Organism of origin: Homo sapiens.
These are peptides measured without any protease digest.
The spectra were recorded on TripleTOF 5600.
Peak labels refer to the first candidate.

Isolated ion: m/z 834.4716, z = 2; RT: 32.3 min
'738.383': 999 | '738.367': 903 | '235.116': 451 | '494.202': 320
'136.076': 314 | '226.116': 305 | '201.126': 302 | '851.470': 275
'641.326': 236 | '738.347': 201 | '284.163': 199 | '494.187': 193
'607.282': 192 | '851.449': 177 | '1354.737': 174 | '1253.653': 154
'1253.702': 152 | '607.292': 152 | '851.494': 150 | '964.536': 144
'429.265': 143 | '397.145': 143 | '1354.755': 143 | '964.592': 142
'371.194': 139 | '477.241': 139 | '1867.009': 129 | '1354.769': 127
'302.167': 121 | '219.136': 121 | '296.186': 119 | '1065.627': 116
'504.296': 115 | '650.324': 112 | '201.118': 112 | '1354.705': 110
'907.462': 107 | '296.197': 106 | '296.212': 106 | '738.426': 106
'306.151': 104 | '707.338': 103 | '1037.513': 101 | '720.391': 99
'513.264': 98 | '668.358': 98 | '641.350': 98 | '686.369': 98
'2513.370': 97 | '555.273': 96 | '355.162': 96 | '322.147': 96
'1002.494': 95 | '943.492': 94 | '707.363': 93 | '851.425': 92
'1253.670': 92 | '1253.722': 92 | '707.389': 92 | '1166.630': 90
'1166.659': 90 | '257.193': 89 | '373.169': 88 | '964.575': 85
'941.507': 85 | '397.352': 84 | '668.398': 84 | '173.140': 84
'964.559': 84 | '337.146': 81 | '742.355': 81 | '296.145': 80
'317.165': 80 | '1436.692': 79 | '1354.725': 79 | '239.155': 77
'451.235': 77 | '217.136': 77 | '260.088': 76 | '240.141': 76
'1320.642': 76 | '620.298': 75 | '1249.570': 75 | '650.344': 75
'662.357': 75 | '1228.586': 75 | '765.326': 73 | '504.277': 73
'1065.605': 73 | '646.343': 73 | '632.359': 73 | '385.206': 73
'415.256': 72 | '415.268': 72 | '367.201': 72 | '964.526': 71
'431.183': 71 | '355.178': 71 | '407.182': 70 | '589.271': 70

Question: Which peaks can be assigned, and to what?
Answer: y5 = 504.277; y6 +H = 641.326; y7 +P = 738.383; y8 +L = 851.470; y9 +L = 964.536; y10 +T = 1065.605; y11 +T = 1166.630; y12 +S = 1253.670; y13 +T = 1354.725; b2 +IS = 201.126; b4 +IT = 415.256; y7-H2O = 720.391; b3-H2O = 296.197; b7-H2O = 686.369; SGD internal = 260.088; SIT-H2O internal = 284.163; SIT internal = 302.167; PHS internal = 322.147; SGDI internal = 373.169; HSGD internal = 397.145; TTLL internal = 429.265; PHSGD internal = 494.202; PHSGDI internal = 607.282

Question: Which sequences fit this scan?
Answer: ISITSTTLLPHSGDII
P(correct): 0.99
Next best: -

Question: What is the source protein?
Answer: Solute carrier family 53 member 1 (XPR1, Q9UBH6), residues 577 to 592.